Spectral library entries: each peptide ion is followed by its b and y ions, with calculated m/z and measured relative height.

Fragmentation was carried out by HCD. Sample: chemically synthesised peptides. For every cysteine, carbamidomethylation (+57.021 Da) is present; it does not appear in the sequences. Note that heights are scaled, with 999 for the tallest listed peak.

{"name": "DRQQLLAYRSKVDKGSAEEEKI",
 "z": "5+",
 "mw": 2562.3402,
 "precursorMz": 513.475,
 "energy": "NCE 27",
 "mzs": [132.102,260.197,264.630,272.135,321.172,377.714,389.239,400.194,495.759,518.282,528.253,553.272,580.304,602.806,603.983,641.337,641.678,679.372,680.378,768.724,862.415],
 "intensities": [96,51,117,21,99,19,50,77,43,28,562,22,144,44,919,304,999,159,41,31,47],
 "ion": ["y1","y2","b4^2+","b2","b5^2+","b6^2+","y3","b3","y9^2+","y4","b4","y10^2+","y15^3+","y11^2+","y16^3+","b5","y17^3+","y18^3+","b11^2+","b20^3+","y8"]}

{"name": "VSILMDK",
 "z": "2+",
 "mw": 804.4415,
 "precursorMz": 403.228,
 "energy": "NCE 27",
 "mzs": [147.113,187.108,253.636,262.140,300.192,310.178,353.694,393.180,413.276,506.264,619.348,706.380],
 "intensities": [75,235,1,248,17,26,4,372,4,481,510,999],
 "ion": ["y1","b2","y4^2+","y2","b3","y5^2+","y6^2+","y3","b4","y4","y5","y6"]}

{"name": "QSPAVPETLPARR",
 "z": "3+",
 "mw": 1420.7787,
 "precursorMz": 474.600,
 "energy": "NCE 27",
 "mzs": [175.119,216.098,250.159,357.224,421.746,470.272,499.310,519.806,555.325,603.851,647.367,939.537],
 "intensities": [30,88,9,50,9,875,47,108,145,999,70,31],
 "ion": ["y1","b2","y4^2+","y6^2+","y7^2+","y8^2+","y4","y9^2+","y10^2+","y11^2+","y12^2+","y8"]}

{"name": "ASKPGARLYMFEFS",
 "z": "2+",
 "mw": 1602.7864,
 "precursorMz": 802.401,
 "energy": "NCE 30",
 "mzs": [106.050,159.076,253.118,287.171,382.161,384.224,472.769,512.283,529.229,538.289,611.824,659.318,668.384,676.345,723.366,749.879,781.468,944.531,1075.572,1092.518,1163.555,1220.577,1222.640,1317.630,1351.683],
 "intensities": [47,29,403,64,24,28,26,8,12,72,136,42,31,467,110,139,29,86,138,17,8,75,134,999,332],
 "ion": ["y1","b2","y2","b3","y3","b4","b9^2+","b6","y4","b10^2+","b11^2+","y11^2+","b7","b12^2+","y12^2+","b13^2+","b8","b9","b10","y8","y9","y10","b11","y11","b12"]}

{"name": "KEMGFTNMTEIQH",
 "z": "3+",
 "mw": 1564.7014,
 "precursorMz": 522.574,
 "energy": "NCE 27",
 "mzs": [156.077,199.113,258.145,284.135,314.158,347.665,379.679,389.185,397.219,404.687,436.700,446.207,470.207,487.224,520.731,526.262,593.275,627.310,694.323,758.350,808.366,872.393,939.406],
 "intensities": [724,15,42,162,121,38,81,67,340,51,26,88,69,32,69,726,363,999,183,236,574,74,130],
 "ion": ["y1","y3^2+","b2","y2","y5^2+","b6^2+","y6^2+","b3","y3","b7^2+","y7^2+","b4","b8^2+","y8^2+","b9^2+","y4","b5","y5","b6","y6","b7","y7","b8"]}

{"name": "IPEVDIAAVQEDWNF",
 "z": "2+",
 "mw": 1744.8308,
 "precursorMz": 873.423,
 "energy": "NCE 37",
 "mzs": [166.086,211.144,280.129,340.187,439.255,554.282,667.366,738.403,809.440,908.509,1036.567,1280.637],
 "intensities": [242,130,335,235,135,999,332,321,573,129,76,80],
 "ion": ["y1","b2","y2","b3","b4","b5","b6","b7","b8","b9","b10","b12"]}

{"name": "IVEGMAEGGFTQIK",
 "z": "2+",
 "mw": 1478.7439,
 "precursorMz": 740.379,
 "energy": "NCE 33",
 "mzs": [147.113,213.160,260.197,342.202,388.255,399.224,489.303,530.264,636.372,693.393,750.414,879.457,950.494,1081.535,1138.556,1267.599,1366.667],
 "intensities": [183,975,177,102,165,165,320,47,101,222,999,672,932,207,692,868,62],
 "ion": ["y1","b2","y2","b3","y3","b4","y4","b5","y5","y6","y7","y8","y9","y10","y11","y12","y13"]}

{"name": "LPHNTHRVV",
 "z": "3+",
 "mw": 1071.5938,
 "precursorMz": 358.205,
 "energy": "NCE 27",
 "mzs": [118.086,211.144,217.155,255.661,282.150,306.185,348.203,363.206,373.256,431.736,462.246,480.262,510.315,611.362,725.405,862.464],
 "intensities": [4,36,11,18,7,15,4,54,64,917,9,999,91,142,446,44],
 "ion": ["y1","b2","y2","y4^2+","b5^2+","y5^2+","b3","y6^2+","y3","y7^2+","b4","y8^2+","y4","y5","y6","y7"]}

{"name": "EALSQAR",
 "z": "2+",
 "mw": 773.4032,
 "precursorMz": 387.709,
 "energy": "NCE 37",
 "mzs": [175.119,201.087,246.156,374.215,461.247,574.331,645.368],
 "intensities": [500,85,215,178,999,300,71],
 "ion": ["y1","b2","y2","y3","y4","y5","y6"]}